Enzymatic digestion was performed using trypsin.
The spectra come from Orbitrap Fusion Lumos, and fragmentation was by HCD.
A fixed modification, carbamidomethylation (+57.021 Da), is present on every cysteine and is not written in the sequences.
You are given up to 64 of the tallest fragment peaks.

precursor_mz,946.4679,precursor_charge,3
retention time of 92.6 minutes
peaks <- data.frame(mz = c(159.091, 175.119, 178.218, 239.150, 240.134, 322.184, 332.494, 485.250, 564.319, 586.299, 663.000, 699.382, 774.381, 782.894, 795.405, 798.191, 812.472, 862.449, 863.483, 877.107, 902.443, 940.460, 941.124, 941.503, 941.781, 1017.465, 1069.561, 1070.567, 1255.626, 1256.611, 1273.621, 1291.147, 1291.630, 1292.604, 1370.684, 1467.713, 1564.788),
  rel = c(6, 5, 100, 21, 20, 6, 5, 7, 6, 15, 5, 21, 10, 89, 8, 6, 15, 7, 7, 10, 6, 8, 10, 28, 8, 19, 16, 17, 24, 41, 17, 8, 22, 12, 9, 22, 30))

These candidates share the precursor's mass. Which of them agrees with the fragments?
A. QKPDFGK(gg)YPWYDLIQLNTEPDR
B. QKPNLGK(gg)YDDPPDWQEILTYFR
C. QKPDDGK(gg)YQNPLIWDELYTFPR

B, sequence QKPNLGK(gg)YDDPPDWQEILTYFR.

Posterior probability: 98%
Labelled peaks: 175.119 is y1; 322.184 is y2; 485.250 is y3; 586.299 is y4; 699.382 is y5; 812.472 is y6; 941.503 is y7; 1069.561 is y8; 1255.626 is y9; 1564.788 is y12; 782.894 is y12++; 1291.147 is y20++; 1273.621 is b10; 1370.684 is b11; 1467.713 is b12; 774.381 is y12-NH3++; 239.150 is b2-H2O; 240.134 is b2-NH3; 564.319 is b5-NH3; 863.483 is b7-NH3; 1256.611 is b10-NH3; 940.460 is precursor-H2O+++; 159.091 is imm W; 1070.567 is y8 isotope